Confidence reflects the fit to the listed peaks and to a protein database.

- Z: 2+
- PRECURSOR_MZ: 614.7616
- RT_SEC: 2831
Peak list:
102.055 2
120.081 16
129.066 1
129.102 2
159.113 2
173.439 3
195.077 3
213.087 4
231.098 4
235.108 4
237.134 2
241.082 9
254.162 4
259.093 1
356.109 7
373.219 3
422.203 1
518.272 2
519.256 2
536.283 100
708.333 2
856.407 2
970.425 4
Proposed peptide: EEDFGDPRTY (prob. 0.90)
PTMs: none
Formula: C53H73N13O21
Matched intensity: 88%
Bond coverage: 3 of 9
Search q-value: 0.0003
Source protein: Choline transporter-like protein 5 (SLC44A5, Q8NCS7)
Protein positions: 14-23
Organism: Homo sapiens
Residues the ladder does not order: D3-F4, G5-D6, P7-Y10
Fragment matches:
m/z 102.055: a1
m/z 120.081: immonium F
m/z 213.087: int(DP)
m/z 231.098: a2
m/z 241.082: b2-18
m/z 254.162: int(PR)
m/z 259.093: b2
m/z 356.109: b3-18
m/z 422.203: y3-17
m/z 518.272: y4-18
m/z 519.256: y4-17
m/z 536.283: y4
m/z 708.333: y6
m/z 970.425: y8

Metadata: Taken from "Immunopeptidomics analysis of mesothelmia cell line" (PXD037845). Species of origin: Homo sapiens. Digestion protocol: none (no protease). Measurements were performed with Orbitrap Fusion as the instrument.